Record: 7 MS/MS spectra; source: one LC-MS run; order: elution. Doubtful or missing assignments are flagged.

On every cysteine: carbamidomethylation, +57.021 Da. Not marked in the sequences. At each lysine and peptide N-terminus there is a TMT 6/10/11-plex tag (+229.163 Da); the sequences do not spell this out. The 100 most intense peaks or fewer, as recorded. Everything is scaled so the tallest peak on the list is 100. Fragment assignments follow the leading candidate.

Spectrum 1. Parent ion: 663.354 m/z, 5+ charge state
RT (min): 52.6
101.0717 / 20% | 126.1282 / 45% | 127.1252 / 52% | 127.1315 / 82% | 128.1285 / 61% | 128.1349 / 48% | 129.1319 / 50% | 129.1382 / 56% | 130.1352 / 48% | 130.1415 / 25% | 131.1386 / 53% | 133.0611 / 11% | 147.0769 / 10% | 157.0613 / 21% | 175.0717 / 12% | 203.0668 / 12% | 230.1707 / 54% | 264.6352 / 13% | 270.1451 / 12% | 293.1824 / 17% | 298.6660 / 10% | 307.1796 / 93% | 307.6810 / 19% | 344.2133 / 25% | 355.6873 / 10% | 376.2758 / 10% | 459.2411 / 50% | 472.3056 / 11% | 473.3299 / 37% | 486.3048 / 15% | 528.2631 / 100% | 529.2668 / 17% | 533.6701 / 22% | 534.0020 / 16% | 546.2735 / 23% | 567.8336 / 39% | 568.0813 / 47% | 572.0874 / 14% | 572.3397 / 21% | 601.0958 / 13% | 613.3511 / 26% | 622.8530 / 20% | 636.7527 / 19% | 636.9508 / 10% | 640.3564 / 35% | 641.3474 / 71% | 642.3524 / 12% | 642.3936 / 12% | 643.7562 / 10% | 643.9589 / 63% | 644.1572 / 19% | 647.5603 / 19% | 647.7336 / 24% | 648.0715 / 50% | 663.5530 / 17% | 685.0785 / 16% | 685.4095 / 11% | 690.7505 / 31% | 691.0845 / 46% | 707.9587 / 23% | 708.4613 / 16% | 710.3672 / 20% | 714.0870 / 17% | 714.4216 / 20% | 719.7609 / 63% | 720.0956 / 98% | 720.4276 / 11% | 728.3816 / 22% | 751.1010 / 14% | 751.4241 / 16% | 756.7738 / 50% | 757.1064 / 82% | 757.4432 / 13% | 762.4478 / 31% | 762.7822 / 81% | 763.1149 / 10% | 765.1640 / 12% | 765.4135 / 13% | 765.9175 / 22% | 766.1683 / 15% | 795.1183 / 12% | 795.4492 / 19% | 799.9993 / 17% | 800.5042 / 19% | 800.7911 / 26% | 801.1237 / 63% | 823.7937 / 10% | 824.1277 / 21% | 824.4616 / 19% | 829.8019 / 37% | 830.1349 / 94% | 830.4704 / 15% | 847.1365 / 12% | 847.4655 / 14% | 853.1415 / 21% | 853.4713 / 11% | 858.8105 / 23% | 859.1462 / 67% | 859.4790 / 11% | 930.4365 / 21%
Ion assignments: 528.26 is b3-H2O, 127.13 is reporter, 641.35 is b4-H2O, 128.13 is reporter, 129.14 is reporter, 230.17 is whole tag, 131.14 is reporter, 127.13 is reporter, 459.24 is b2, 648.07 is y13³⁺ M+1, 129.13 is reporter, 128.13 is reporter, 130.14 is reporter, 691.08 is y14³⁺ M+1, 126.13 is reporter, 473.33 is y2, 690.75 is y14³⁺, 130.14 is reporter, 344.21 is b1, 647.73 is y13³⁺, 546.27 is b3, 707.96 is y8²⁺, 533.67 is y10³⁺, 728.38 is b5-H2O, 930.44 is b7-H2O, 101.07 is imm Q, 800.50 is y10²⁺ M+1, 800.00 is y10²⁺, 529.27 is b3-H2O M+1, 708.46 is y8²⁺ M+1, 534.00 is y10³⁺ M+1, 642.35 is b4-H2O M+1, 472.31 is y8³⁺, 376.28 is y1, 643.76 is precursor-H3PO4⁵⁺
Peptide call: NDSLSSDQS(ph)ESVRPSPPKPHRPK - about even; else NDSLSSDQSES(ph)VRPSPPKPHRPK - less likely; else NDSLS(ph)SDQSESVRPSPPKPHRPK - less likely
Neutral mass: 3311.734 Da

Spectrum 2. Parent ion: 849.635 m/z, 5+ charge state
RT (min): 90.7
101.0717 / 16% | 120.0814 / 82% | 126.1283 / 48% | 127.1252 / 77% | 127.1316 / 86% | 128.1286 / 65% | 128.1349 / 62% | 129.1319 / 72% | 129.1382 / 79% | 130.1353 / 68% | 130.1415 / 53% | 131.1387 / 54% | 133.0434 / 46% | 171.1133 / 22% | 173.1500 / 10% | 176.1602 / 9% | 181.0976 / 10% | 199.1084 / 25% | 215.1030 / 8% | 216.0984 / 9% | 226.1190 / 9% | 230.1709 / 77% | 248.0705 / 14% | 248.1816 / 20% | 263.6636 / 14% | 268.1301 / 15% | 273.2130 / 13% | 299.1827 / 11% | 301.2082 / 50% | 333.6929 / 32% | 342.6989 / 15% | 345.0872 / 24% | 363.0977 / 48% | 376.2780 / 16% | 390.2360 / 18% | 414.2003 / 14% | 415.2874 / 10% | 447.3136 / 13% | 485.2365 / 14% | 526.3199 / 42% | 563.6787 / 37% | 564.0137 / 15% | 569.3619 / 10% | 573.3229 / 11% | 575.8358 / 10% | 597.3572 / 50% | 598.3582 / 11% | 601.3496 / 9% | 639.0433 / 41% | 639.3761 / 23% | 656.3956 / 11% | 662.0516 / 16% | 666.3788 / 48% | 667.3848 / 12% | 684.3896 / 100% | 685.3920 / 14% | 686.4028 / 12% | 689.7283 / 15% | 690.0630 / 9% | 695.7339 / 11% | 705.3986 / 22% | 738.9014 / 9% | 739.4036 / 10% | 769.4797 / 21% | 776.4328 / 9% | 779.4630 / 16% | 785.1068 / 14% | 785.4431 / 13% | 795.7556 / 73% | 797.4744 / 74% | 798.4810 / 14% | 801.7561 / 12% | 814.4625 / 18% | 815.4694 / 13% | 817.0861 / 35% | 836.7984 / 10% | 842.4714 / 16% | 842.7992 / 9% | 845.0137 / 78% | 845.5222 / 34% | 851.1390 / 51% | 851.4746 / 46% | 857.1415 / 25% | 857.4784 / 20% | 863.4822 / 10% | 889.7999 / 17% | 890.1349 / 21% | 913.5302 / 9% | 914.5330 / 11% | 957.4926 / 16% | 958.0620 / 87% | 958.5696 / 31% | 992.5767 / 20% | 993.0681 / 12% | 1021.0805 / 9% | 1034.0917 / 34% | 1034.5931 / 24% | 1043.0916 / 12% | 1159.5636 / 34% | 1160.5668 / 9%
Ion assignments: 684.39 is b5, 958.06 is y11²⁺, 127.13 is reporter, 120.08 is imm F, 129.14 is reporter, 845.01 is y9²⁺, 230.17 is whole tag, 127.13 is reporter, 797.47 is b6, 129.13 is reporter, 130.14 is reporter, 128.13 is reporter, 128.13 is reporter, 131.14 is reporter, 130.14 is reporter, 597.36 is b4, 301.21 is b1, 126.13 is reporter, 666.38 is b5-H2O, 363.10 is internal-CSD, 133.04 is imm C(cam), 526.32 is b3, 639.04 is y11³⁺, 563.68 is y9³⁺, 845.52 is y9²⁺ M+1, 1159.56 is b9, 958.57 is y11²⁺ M+1, 199.11 is internal-PT, 345.09 is internal-CSD-H2O, 639.38 is y11³⁺ M+1, 705.40 is y4, 171.11 is internal-PT-CO, 769.48 is a6, 890.13 is y18³⁺ M+1, 992.58 is y12-H3PO4²⁺, 889.80 is y18³⁺, 376.28 is y1, 779.46 is b6-H2O, 101.07 is imm Q, 564.01 is y9³⁺ M+1, 685.39 is b5 M+1, 248.07 is internal-CS, 485.24 is internal-PTSQA, 798.48 is b6 M+1, 414.20 is internal-PTSQ, 273.21 is a1, 447.31 is y2, 1043.09 is y13-H3PO4²⁺, 667.38 is b5-H2O M+1, 656.40 is a5, 598.36 is b4 M+1, 181.10 is internal-PT-H2O, 569.36 is a4, 415.29 is internal-GK, 216.10 is internal-SQ, 1160.57 is b9 M+1, 226.12 is internal-PQ, 215.10 is internal-DV
Peptide call: APQASICSDVDGFPTSQATS(ph)PEPGKKDEEAK - highly likely
Neutral mass: 4243.139 Da
Residues whose order the peaks leave open: P2-Q3, C7-D9, V10-F13, P14-S20, P21-E22, P23-D27

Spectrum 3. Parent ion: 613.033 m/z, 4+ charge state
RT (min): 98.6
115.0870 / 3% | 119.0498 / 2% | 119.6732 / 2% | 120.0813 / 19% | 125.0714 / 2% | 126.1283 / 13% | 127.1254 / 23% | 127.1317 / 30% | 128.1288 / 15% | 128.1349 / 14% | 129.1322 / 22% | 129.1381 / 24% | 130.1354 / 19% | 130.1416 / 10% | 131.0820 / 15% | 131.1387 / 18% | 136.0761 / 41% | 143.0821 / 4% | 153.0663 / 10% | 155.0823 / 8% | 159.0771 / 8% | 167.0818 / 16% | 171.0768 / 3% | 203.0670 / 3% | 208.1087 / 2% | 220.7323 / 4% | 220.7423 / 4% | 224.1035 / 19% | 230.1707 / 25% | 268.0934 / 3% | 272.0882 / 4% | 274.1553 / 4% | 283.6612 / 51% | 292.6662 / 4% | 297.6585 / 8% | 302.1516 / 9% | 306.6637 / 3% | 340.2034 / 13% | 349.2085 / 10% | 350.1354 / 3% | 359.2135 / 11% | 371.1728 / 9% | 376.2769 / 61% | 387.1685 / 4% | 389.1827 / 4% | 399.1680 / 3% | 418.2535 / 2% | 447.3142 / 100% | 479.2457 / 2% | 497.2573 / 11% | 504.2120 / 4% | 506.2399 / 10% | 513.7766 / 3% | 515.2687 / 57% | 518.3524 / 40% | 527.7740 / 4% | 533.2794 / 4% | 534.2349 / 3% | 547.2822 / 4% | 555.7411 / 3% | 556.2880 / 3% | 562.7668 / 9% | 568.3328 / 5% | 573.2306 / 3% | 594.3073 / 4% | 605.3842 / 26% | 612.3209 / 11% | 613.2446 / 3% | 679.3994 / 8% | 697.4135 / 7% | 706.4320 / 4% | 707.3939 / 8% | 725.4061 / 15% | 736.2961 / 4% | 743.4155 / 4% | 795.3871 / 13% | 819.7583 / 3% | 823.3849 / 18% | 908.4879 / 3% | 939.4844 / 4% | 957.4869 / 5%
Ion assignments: 447.31 is y2, 376.28 is y1, 515.27 is b3-H3PO4, 136.08 is imm Y, 518.35 is y3, 127.13 is reporter, 605.38 is y4, 230.17 is whole tag, 129.14 is reporter, 127.13 is reporter, 129.13 is reporter, 120.08 is imm F, 130.14 is reporter, 823.38 is b5, 131.14 is reporter, 725.41 is b5-H3PO4, 131.08 is internal-SA-CO, 128.13 is reporter, 128.13 is reporter, 795.39 is a5, 126.13 is reporter, 359.21 is b1, 130.14 is reporter, 302.15 is internal-PGF, 159.08 is internal-SA, 155.08 is internal-PG, 504.21 is internal-PGFSD, 706.43 is y5, 389.18 is internal-PGFS, 143.08 is internal-AA, 203.07 is internal-SD, 908.49 is y7, 115.09 is internal-AA-CO, 350.14 is internal-FSD, 418.25 is a2
Peptide call: ESS(ph)PLYS(ph)PGFSDSTSAAK - about even; else ES(ph)SPLYS(ph)PGFSDSTSAAK - less likely; else ESS(ph)PLYSPGFS(ph)DSTSAAK - less likely
Neutral mass: 2448.103 Da

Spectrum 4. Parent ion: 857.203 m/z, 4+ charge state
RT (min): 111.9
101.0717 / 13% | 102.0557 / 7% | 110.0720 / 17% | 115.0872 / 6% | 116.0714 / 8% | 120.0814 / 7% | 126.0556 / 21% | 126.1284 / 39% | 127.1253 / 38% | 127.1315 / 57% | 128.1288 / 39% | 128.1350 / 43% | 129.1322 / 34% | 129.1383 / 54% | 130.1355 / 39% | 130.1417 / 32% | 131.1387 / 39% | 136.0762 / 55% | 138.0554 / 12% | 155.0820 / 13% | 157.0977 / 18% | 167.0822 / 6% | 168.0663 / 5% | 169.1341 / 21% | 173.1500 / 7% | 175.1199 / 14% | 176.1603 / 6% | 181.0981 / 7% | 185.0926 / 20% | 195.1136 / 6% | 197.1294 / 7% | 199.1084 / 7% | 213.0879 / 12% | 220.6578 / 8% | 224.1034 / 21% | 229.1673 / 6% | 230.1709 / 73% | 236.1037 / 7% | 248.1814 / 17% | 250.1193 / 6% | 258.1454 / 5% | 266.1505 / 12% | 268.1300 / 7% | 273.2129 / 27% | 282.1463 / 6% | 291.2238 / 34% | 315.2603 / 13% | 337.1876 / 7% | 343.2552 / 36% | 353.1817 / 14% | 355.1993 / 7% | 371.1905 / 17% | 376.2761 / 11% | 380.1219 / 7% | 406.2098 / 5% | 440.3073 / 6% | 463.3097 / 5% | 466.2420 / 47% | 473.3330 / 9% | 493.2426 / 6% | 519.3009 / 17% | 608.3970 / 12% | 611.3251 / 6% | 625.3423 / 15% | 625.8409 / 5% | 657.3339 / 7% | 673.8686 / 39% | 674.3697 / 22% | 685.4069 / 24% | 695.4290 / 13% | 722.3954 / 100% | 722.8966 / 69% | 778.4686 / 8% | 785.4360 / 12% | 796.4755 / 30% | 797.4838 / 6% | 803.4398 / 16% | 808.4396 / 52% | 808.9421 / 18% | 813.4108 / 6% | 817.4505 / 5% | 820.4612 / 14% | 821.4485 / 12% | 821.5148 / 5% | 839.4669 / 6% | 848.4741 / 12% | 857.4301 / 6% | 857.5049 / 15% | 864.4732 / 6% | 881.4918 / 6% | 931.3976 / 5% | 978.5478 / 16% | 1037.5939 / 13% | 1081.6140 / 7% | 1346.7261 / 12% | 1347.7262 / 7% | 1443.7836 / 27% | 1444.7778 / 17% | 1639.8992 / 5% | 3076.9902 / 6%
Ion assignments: 722.40 is y11²⁺, 230.17 is whole tag, 722.90 is y11²⁺ M+1, 127.13 is reporter, 129.14 is reporter, 466.24 is y4, 128.14 is reporter, 126.13 is reporter, 128.13 is reporter, 673.87 is y10²⁺, 131.14 is reporter, 130.14 is reporter, 127.13 is reporter, 343.26 is b1, 129.13 is reporter, 130.14 is reporter, 796.48 is b6, 1443.78 is y11, 674.37 is y10²⁺ M+1, 1444.78 is y11 M+1, 519.30 is y7²⁺, 625.34 is y9²⁺, 353.18 is internal-PPAS, 820.46 is y13²⁺, 175.12 is y1, 315.26 is a1, 1037.59 is y7, 695.43 is b5, 1346.73 is y10, 608.40 is b4, 266.15 is internal-PPA, 778.47 is b6-H2O, 355.20 is internal-SPGL, 1081.61 is b9, 1347.73 is y10 M+1, 120.08 is imm F, 881.49 is internal-PPDKVD, 797.48 is b6 M+1, 440.31 is b2, 625.84 is y9²⁺ M+1, 1639.90 is y13
Peptide call: LPPASTPTSPSSPGLS(ph)PVPPPDKVDGFSR - about even; else LPPASTPTSPSS(ph)PGLSPVPPPDKVDGFSR - less likely; else LPPASTPTSPS(ph)SPGLSPVPPPDKVDGFSR - less likely
Neutral mass: 3424.783 Da

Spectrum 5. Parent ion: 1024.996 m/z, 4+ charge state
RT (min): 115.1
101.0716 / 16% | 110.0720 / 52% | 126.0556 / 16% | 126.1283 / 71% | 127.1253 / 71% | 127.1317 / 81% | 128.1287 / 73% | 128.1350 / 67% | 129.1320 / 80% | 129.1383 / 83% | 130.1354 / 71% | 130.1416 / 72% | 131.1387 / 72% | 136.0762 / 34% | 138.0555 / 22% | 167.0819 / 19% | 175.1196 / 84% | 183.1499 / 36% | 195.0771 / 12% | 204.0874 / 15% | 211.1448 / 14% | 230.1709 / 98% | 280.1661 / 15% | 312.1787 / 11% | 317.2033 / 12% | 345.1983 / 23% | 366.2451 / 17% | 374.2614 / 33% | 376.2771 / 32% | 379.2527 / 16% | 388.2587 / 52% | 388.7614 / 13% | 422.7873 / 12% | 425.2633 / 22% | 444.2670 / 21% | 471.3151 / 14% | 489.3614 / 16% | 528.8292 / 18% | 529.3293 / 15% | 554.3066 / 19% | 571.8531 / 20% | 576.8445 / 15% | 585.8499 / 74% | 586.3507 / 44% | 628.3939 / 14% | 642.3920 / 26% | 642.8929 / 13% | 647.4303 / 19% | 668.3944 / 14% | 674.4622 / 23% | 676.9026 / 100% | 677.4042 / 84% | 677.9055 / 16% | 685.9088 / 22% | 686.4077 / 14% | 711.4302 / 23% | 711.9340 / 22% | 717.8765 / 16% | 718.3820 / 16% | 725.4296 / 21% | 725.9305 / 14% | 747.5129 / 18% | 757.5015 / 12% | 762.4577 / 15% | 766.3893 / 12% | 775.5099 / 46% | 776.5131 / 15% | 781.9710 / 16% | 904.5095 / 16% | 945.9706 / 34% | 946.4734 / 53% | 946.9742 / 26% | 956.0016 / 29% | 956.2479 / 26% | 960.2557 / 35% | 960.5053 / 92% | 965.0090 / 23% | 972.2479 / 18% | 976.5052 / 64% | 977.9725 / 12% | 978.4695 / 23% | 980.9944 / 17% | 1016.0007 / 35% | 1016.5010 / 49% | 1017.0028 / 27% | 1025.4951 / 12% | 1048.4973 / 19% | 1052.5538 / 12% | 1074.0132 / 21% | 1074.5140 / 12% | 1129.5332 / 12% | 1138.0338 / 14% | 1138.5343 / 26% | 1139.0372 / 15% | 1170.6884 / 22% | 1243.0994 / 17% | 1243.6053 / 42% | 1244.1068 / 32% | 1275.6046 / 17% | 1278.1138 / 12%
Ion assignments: 676.90 is b9-H3PO4²⁺, 230.17 is whole tag, 677.40 is b9-H3PO4²⁺ M+1, 175.12 is y1, 129.14 is reporter, 127.13 is reporter, 129.13 is reporter, 585.85 is b7²⁺, 128.13 is reporter, 130.14 is reporter, 131.14 is reporter, 130.14 is reporter, 126.13 is reporter, 127.13 is reporter, 128.14 is reporter, 946.47 is y16-CH4SO²⁺ M+1, 110.07 is imm H, 388.26 is b3²⁺, 775.51 is b3, 586.35 is b7²⁺ M+1, 945.97 is y16-CH4SO²⁺, 946.97 is y16-CH4SO²⁺ M+2, 642.39 is b8²⁺, 978.47 is y16²⁺ M+1, 674.46 is b2, 425.26 is y3, 1170.69 is b7, 725.43 is b10-H3PO4²⁺, 554.31 is y4, 747.51 is a3, 528.83 is b6²⁺, 781.97 is b11-H3PO4²⁺, 677.91 is b9-H3PO4²⁺ M+2, 379.25 is b3-H2O²⁺, 101.07 is imm Q, 576.84 is b7-H2O²⁺, 529.33 is b6²⁺ M+1, 776.51 is b3 M+1, 725.93 is b10-H3PO4²⁺ M+1, 388.76 is b3²⁺ M+1, 642.89 is b8²⁺ M+1, 977.97 is y16²⁺, 317.20 is b1, 766.39 is y6-CH4SO, 757.50 is b3-H2O, 312.18 is y2
Peptide call: SKTPPSNLS(ph)PIEDAS(ph)PTEELRQAAEM(ox)EELHR - highly likely
Neutral mass: 4095.955 Da
Residues whose order the peaks leave open: P4-S6, S9-S15, P16-E27

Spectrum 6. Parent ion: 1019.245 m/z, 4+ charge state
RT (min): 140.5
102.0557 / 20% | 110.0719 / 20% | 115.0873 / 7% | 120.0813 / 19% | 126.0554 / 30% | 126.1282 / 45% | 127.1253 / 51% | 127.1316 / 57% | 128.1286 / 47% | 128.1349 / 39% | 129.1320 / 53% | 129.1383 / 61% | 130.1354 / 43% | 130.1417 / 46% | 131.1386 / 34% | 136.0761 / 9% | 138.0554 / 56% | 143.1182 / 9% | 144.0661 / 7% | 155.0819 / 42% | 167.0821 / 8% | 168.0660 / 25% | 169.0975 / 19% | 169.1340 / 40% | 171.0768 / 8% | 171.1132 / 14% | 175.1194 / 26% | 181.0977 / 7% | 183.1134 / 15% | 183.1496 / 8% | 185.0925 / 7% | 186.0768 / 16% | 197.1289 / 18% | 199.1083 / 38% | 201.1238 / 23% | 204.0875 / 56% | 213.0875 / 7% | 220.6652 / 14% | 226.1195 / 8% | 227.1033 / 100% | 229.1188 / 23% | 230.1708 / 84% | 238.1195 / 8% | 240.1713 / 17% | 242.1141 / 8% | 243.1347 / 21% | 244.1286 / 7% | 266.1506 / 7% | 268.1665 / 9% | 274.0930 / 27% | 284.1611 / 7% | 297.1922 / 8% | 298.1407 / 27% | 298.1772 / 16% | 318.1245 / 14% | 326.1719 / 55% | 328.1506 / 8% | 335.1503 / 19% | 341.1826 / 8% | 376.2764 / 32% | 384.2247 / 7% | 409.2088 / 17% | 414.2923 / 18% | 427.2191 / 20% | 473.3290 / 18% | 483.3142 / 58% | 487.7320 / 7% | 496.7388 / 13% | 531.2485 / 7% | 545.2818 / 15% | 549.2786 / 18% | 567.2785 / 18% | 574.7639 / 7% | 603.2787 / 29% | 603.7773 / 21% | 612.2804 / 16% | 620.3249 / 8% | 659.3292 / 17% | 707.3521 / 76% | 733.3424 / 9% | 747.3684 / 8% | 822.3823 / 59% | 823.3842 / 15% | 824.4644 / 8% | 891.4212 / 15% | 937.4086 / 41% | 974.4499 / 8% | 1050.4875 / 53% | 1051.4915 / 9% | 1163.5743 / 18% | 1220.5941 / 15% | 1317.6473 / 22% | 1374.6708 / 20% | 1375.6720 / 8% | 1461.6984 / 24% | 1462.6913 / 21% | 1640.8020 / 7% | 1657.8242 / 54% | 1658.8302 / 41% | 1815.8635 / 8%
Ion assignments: 230.17 is whole tag, 707.35 is y6, 129.14 is reporter, 483.31 is b3-H3PO4, 127.13 is reporter, 326.17 is internal-PEV, 1657.82 is y16, 1050.49 is y9, 129.13 is reporter, 127.13 is reporter, 128.13 is reporter, 130.14 is reporter, 126.13 is reporter, 130.14 is reporter, 937.41 is y8, 1658.83 is y16 M+1, 128.13 is reporter, 131.14 is reporter, 298.14 is internal-APE, 175.12 is y1, 1461.70 is y14, 1317.65 is y12, 1462.69 is y14 M+1, 1374.67 is y13, 427.22 is internal-PEVT, 102.06 is imm E, 335.15 is y2, 1163.57 is y10, 414.29 is b2, 549.28 is y4, 659.33 is y12²⁺, 1220.59 is y11, 891.42 is b7-H3PO4, 318.12 is y2-NH3, 268.17 is internal-VAP, 1051.49 is y9 M+1, 620.32 is y5, 341.18 is internal-PVSG, 226.12 is internal-VSG-H2O, 242.11 is internal-PSG, 1375.67 is y13 M+1, 747.37 is b5-H2O, 266.15 is internal-PVS-H2O, 1640.80 is y16-NH3, 284.16 is internal-PVS, 244.13 is internal-VSG
Peptide call: LAS(ph)PSGS(ph)TSSGLEVVAPEVTSAPVSGPGILDDSATICR - about even; else LAS(ph)PS(ph)GSTSSGLEVVAPEVTSAPVSGPGILDDSATICR - less likely; else LAS(ph)PSGST(ph)SSGLEVVAPEVTSAPVSGPGILDDSATICR - less likely; else LASPS(ph)GS(ph)TSSGLEVVAPEVTSAPVSGPGILDDSATICR - less likely
Neutral mass: 4072.951 Da

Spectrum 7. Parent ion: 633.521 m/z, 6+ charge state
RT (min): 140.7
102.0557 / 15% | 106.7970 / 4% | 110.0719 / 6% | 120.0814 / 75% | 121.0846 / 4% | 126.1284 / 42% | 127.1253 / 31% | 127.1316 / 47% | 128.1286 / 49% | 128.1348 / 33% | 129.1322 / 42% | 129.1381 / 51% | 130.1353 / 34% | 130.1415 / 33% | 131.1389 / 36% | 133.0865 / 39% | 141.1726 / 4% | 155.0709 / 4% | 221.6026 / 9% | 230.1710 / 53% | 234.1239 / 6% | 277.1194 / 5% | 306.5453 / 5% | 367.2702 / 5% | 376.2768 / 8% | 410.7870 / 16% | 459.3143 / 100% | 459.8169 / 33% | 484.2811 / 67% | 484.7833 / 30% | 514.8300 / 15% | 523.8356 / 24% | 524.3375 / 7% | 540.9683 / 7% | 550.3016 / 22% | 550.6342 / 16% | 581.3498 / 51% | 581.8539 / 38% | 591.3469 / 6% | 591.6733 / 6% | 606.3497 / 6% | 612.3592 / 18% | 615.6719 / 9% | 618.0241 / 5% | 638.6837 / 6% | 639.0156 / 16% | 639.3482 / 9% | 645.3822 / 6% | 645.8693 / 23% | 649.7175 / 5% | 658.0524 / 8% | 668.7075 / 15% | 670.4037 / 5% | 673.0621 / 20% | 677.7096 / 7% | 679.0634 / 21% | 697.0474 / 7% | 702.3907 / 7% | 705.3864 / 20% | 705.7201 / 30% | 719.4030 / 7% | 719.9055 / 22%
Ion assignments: 459.31 is y4²⁺, 120.08 is imm F, 484.28 is b7-H3PO4²⁺, 230.17 is whole tag, 129.14 is reporter, 581.35 is y6²⁺, 128.13 is reporter, 127.13 is reporter, 129.13 is reporter, 126.13 is reporter, 581.85 is y6²⁺ M+1, 131.14 is reporter, 130.14 is reporter, 128.13 is reporter, 459.82 is y4²⁺ M+1, 130.14 is reporter, 127.13 is reporter, 484.78 is b7-H3PO4²⁺ M+1, 523.84 is y5²⁺, 645.87 is y7²⁺, 550.30 is b10³⁺, 410.79 is y3²⁺, 550.63 is b10³⁺ M+1, 514.83 is y5-H2O²⁺, 102.06 is imm E, 615.67 is b12³⁺, 376.28 is y1, 719.40 is y8²⁺, 677.71 is b14³⁺, 524.34 is y5²⁺ M+1, 367.27 is y2²⁺, 306.55 is y4³⁺, 277.12 is internal-FE, 121.08 is imm F M+1
Peptide call: VTRPNTS(ph)PEKPVSVTINFEDEPSKK - highly likely; else VTRPNT(ph)SPEKPVSVTINFEDEPSKK - less likely; else VT(ph)RPNTSPEKPVSVTINFEDEPSKK - less likely
Neutral mass: 3795.082 Da
Residues whose order the peaks leave open: V1-K10, P11-V12, S13-V14, T15-N17

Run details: Sample: Mus musculus. Enzymatic digestion was performed using trypsin. Fragment ions were generated by HCD.